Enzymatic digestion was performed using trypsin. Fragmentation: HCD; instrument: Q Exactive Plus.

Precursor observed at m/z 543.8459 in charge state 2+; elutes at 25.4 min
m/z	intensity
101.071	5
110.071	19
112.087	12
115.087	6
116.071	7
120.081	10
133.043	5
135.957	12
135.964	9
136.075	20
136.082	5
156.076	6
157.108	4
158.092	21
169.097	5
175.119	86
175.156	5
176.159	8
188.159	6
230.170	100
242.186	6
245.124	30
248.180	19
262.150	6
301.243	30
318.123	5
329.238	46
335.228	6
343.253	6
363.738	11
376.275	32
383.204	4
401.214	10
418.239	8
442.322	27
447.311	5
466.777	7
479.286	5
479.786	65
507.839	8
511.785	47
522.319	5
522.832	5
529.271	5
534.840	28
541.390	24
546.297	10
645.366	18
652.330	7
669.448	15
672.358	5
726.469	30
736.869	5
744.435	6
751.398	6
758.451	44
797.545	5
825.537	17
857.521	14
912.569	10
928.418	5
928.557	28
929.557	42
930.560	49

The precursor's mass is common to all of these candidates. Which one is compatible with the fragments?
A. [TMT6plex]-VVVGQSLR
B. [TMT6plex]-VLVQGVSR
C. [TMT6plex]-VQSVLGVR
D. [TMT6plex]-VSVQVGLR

Choice B ([TMT6plex]-VLVQGVSR).

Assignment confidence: 99%
Explained peaks:
101.071	Q immonium
112.087	R-NH3 immonium
157.108	y1-H2O+
158.092	y1-NH3+
175.119	y1+
230.170	intact tag
245.124	y2-NH3+
262.150	y2+
301.243	a1+
329.238	b1+
401.214	y4-NH3+
418.239	y4+
442.322	b2+
529.271	y5-NH3+
534.840	precursor-H2O++
541.390	b3+
546.297	y5+
645.366	y6+
669.448	b4+
726.469	b5+
758.451	y7+
797.545	a6+
825.537	b6+
912.569	b7+